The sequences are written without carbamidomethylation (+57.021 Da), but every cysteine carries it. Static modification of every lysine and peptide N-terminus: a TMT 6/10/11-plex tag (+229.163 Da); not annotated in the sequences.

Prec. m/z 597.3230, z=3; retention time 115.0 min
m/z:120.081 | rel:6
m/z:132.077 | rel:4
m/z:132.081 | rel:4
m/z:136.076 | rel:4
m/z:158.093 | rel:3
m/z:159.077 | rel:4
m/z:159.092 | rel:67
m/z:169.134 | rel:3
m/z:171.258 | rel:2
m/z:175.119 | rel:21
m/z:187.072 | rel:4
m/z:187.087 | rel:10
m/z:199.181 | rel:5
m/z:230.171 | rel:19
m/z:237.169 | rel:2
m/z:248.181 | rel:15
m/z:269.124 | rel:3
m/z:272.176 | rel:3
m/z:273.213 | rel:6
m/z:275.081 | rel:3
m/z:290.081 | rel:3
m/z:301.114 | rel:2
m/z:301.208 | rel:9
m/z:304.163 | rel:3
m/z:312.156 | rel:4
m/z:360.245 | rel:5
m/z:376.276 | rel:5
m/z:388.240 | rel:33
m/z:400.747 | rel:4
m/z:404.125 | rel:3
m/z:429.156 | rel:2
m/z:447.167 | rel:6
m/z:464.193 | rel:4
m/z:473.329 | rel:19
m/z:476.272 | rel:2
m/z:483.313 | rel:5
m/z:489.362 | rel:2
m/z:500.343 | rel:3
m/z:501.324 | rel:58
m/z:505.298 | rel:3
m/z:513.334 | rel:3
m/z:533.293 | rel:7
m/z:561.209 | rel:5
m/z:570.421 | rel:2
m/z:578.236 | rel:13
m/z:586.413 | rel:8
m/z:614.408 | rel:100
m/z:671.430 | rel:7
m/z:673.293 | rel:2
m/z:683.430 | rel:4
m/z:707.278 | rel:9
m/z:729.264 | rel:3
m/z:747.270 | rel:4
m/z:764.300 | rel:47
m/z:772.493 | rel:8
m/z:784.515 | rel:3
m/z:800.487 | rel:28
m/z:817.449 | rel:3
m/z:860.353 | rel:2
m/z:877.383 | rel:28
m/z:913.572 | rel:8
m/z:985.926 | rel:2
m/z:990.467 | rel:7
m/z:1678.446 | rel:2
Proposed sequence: ASILWLIGENCER - 99%
Elemental formula: C76[13C]4H129N20[15N]O23S; Precursor mass error: +4.3 ppm; Explained intensity: 81%; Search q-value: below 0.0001; Species: Mus musculus; Observed mass: 1788.947 Da; Stretches of unproven order: none
Peak annotations: 158.093 y1-NH3, 159.077 int. GE-CO, 159.092 imm W, 175.119 y1, 187.072 int. GE, 230.171 cleaved tag, 273.213 a1, 275.081 int. NC, 290.081 int. CE, 301.114 int. GEN, 301.208 b1, 304.163 y2, 360.245 a2, 388.240 b2, 404.125 int. ENC, 447.167 y3-NH3, 464.193 y3, 473.329 a3, 483.313 b3-H2O, 501.324 b3, 561.209 y4-NH3, 578.236 y4, 586.413 a4, 614.408 b4, 707.278 y5, 747.270 y6-NH3, 764.300 y6, 772.493 a5, 800.487 b5, 860.353 y7-NH3, 877.383 y7, 913.572 b6, 990.467 y8

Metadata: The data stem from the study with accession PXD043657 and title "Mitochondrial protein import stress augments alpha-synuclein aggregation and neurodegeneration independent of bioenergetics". The material is from Mus musculus. The sample: material: spinal cord, Triton X-100 insoluble fraction; extract: 0.5% Triton X-100 insoluble fraction. Digest: trypsin. Tandem mass spectra were obtained on Orbitrap Fusion Lumos.